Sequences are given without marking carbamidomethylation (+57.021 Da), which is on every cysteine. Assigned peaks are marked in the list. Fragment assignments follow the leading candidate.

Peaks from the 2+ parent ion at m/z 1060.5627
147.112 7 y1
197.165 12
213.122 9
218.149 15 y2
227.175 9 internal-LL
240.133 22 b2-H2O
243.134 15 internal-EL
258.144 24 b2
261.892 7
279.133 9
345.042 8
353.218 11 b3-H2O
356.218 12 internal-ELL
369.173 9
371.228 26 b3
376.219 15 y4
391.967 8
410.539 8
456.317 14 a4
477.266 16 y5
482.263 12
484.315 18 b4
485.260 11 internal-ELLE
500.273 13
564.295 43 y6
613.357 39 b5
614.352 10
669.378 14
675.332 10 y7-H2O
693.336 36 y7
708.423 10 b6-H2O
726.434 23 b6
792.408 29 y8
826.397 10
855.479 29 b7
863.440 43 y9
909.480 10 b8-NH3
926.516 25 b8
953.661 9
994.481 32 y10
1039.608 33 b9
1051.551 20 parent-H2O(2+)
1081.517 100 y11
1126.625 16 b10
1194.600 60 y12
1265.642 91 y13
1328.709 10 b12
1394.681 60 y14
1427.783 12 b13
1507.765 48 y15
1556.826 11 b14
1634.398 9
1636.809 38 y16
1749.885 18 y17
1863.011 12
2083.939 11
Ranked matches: {"KELLELEALSMAVESTGTAK": "99%"}
Chemical formula: C91H158N22O33S; Theoretical neutral mass: 2119.1082 Da; Precursor mass error: +1.2 ppm; Share of listed intensity explained: 86%; Bond coverage: 17 of 19; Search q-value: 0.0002; From protein: Major vault protein (MVP, Q14764); Position in protein: 704-723; Organism: Homo sapiens; Neutral mass: 2119.111 Da; Order not fixed by the main ion series: K1-E2, G17-T18

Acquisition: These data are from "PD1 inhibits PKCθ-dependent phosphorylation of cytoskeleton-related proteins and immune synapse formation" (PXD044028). Species: Homo sapiens. Recorded for this sample: material: primary CD4 T cells; extract: anti-PKCθ immunoprecipitation. The peptides result from digestion with trypsin.